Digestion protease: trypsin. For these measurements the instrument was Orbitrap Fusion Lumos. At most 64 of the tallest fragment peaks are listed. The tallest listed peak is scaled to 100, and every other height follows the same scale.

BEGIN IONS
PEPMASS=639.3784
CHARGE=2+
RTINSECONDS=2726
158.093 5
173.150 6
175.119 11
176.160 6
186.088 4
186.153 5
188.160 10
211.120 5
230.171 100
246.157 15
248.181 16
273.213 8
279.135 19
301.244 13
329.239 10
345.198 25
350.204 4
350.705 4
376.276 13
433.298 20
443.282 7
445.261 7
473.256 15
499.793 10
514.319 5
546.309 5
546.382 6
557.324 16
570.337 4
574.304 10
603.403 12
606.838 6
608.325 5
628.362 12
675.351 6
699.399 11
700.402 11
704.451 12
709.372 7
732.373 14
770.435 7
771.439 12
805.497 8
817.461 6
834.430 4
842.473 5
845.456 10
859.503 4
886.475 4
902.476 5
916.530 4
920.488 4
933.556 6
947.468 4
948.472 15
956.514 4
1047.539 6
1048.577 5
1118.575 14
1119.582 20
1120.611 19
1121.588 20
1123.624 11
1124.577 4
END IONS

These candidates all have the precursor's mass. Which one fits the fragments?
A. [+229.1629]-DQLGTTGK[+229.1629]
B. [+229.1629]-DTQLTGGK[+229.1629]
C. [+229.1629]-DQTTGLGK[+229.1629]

(C)

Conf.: 0.99
Peak assignments:
ion	m/z
whole tag	230.17
b1	345.20
y2	433.30
b2	473.26
b5	732.37
y1	376.28
y4	603.40
y5	704.45
b3	574.30
b6	845.46
y6	805.50
a2	445.26
a6	817.46
y3	546.38
b4	675.35
y7	933.56
a3	546.31
b7	902.48
y7-NH3	916.53